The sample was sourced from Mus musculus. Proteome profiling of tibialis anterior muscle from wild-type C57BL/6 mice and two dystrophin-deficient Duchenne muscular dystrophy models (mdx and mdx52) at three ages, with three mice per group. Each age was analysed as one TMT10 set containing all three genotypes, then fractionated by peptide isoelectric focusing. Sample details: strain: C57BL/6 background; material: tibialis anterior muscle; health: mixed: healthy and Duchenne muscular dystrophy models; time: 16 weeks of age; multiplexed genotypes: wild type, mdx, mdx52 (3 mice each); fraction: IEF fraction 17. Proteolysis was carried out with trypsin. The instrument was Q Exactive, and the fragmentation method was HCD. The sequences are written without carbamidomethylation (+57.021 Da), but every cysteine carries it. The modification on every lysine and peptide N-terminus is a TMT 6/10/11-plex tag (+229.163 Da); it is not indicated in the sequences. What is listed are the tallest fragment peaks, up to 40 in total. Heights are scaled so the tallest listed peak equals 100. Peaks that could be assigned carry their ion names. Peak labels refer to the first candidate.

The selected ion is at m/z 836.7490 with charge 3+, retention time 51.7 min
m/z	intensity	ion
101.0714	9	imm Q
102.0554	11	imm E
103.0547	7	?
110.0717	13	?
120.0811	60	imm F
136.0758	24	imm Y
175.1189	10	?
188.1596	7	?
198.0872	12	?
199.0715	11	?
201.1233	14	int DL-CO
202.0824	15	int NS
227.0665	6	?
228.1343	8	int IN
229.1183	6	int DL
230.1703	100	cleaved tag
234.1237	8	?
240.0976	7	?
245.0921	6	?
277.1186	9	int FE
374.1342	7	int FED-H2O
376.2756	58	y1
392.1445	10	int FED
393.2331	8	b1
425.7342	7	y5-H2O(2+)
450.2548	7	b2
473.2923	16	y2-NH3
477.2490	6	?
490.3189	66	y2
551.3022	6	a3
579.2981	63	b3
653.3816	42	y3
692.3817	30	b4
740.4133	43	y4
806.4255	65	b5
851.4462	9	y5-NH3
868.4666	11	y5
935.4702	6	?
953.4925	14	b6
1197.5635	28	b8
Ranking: {"YGEINFEDLNSEQSYNK": "99%"}
Modified residues: only the fixed ones
Elemental formula: C105[13C]8H168N24[15N]2O38
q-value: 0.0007
Source protein: Retinol dehydrogenase 14 (Rdh14, Q9ERI6)
Location: 195-211
Observed mass: 2507.225 Da
Order not fixed by the main ion series: E7-D8, L9-E12